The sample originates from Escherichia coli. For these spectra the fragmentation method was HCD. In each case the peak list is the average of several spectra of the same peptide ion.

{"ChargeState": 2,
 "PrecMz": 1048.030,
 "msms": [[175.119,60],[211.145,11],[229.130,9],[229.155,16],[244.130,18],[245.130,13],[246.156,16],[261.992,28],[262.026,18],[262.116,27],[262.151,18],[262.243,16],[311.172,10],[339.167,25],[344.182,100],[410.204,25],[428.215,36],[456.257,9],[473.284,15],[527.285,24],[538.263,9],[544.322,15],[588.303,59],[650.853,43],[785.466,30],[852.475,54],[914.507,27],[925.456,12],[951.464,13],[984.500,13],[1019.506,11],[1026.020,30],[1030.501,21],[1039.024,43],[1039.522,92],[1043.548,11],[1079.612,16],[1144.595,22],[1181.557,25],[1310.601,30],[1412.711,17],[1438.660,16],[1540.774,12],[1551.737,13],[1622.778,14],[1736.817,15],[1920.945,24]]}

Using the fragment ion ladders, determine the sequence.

The 2+ precursor at m/z 1048.030 corresponds to a neutral mass of 2094.045 Da.

y ions read from the C-terminal end; the starting point is water plus a proton (19.018):
y1 175.119: +156.101 = R
y2 246.156: +71.037 = A
y4 473.284: +227.128 = a mass that would fit A + R, or L/I + N, or Q + V
y5 544.322: +71.038 = A
y7 785.466: +241.144 = a mass that would fit L/I + Q
y8 914.507: +129.041 = E
y9 1043.548: +129.041 = E
y10 1144.595: +101.047 = T
Remainder from the last y ion to MH+: 950.46 = a gap, not read here

Start at 1.007 (a proton) and follow the b series from the N-terminus:
b? 339.167: +338.160 = a gap, not read here
b? 410.204: +71.037 = A
b? 538.263: +128.059 = Q
b? 951.464: +413.201 = a gap, not read here
b? 1181.557: +230.093 = a mass that would fit E + T, or M + V
b? 1310.601: +129.044 = E
b? 1438.660: +128.059 = Q
b? 1551.737: +113.077 = L/I
b? 1622.778: +71.041 = A
b? 1736.817: +114.039 = N
b? 1920.945: +184.128 = a mass that would fit A + L/I
Last b ion to whole peptide (MH+, less water): 156.10 = R

b 1736.817 plus y 246.156 differs from the neutral mass plus two protons by 113.09 = L/I

From these steps alone: <gap 338.160>AQ<gap 413.201>TEEQLANLAR. Each L may be isoleucine.

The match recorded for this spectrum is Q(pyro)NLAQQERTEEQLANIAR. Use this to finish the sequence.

338.160 = Q(pyro)NL (calculated 338.159)
413.201 = QER (calculated 413.202)
Calculated mass 2094.045 Da; observed 2094.045 Da.

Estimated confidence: almost certain
Ion assignments: p-NH3^2 1039.52; y1 175.12; p-H2O^2 1039.02; y11^2 650.85; y7 785.47; b11 1310.60; y8 914.51; b4 410.20; b10 1181.56; b3 339.17; b17 1920.95; y10 1144.60; y12-NH3 1412.71; y2 246.16; b12 1438.66; y5 544.32; b15 1736.82; y4 473.28; b14 1622.78; b13 1551.74; b8 951.46; b16^2 925.46; y13-NH3 1540.77; y9 1043.55; a3 311.17; y2-NH3 229.13; b5 538.26; y4-NH3 456.26